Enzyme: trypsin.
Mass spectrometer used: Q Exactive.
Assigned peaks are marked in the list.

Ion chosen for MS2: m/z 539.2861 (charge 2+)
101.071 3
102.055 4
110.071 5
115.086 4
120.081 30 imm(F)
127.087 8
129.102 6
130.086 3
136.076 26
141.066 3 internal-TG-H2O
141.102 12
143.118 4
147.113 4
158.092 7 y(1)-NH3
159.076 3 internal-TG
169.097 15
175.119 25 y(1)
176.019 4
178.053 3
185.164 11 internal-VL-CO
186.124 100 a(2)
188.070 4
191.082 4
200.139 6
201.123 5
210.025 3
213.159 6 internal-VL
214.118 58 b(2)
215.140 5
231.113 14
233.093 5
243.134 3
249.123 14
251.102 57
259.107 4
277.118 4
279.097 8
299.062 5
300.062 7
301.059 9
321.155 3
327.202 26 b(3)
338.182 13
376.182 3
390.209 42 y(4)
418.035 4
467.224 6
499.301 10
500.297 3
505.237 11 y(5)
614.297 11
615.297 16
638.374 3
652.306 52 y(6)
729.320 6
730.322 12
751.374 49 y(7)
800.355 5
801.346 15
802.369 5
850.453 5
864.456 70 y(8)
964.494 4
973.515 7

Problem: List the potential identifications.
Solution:
1) NVLVFDTGGR, probability 99%
Probable co-eluting peptide: EFADFEYR (2+, m/z 538.74): 277.118 = b(2) | 338.182 = y(2) | 467.224 = y(3) | 614.297 = y(4) | 729.320 = y(5) | 800.355 = y(6)